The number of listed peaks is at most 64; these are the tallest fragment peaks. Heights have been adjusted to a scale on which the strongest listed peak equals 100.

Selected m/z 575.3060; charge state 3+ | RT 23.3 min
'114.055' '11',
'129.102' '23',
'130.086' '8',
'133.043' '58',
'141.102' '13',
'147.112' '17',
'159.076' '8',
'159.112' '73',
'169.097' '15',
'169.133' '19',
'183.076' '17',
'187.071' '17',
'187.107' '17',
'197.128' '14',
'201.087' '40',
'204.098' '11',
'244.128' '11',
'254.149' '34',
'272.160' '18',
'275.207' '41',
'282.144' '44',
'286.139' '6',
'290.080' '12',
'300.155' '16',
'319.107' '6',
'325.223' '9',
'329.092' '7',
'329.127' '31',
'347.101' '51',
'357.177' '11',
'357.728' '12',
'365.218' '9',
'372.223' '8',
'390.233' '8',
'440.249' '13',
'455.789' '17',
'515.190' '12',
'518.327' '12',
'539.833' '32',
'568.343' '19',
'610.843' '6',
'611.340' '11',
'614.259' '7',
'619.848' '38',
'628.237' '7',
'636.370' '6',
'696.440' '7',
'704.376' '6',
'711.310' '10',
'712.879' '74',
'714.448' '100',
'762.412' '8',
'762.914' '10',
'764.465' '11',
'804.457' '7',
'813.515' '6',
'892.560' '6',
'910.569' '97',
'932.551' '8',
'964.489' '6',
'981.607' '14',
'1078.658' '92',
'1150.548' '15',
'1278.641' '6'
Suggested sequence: (ac)-ASVGEC(cam)PAPVPVKDKK (confidence 99%)
Modifications: acetylation on the N-terminus and carbamidomethylation on C6
Chemical formula: C75H126N20O24S
Precursor mass error: -0.7 ppm
Intensity explained: 84%
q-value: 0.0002
Protein match: ATP synthase F(0) complex subunit f, mitochondrial (ATP5MF, P56134)
Taxon: Homo sapiens
Neutral mass: 1722.896 Da
Assigned peaks:
- y6, 714.448
- y8, 910.569
- y10, 1078.658
- y13++, 712.879
- imm. C(cam), 133.043
- internal GEC(cam), 347.101
- b3-H2O, 282.144
- y2, 275.207
- b2, 201.087
- y11++, 619.848
- y10++, 539.833
- internal C(cam)PA, 329.127
- y1-H2O, 129.102
- internal PV-CO, 169.133
- internal PVKDK, 568.343
- a3, 272.160
- b2-H2O, 183.076
- y8++, 455.789
- y1, 147.112
- internal GE, 187.071
- y3-NH3++, 187.107
- b3, 300.155
- internal PA, 169.097
- y9, 981.607
- internal PV, 197.128
- internal PA-CO, 141.102
- internal PVKD, 440.249
- internal EC(cam), 290.080
- y4, 518.327
- y6++, 357.728
- internal KD, 244.128
- y11-NH3++, 611.340
- b1, 114.055
- b4, 357.177
- y14++ isotope, 762.914
- internal PVK, 325.223
- internal PAPV, 365.218
- y3, 390.233
- y3-H2O, 372.223
- y14++, 762.412
- y1-NH3, 130.086
- internal GE-CO, 159.076
- internal GEC(cam)-H2O, 329.092
- y6-H2O, 696.440
- b6-H2O, 628.237
- internal VGE, 286.139
- y7, 813.515
- y11-H2O++, 610.843
- internal PVPVKD, 636.370
- y8-H2O, 892.560

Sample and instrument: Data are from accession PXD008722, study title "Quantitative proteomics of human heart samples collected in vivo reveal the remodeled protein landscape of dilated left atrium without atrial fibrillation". Sample species: Homo sapiens. Conditions of this sample: material: right atrium biopsy; clinical group: mitral valve regurgitation; fraction: 12. Protein digestion was performed with trypsin. Spectra from Q Exactive, fragmentation method HCD.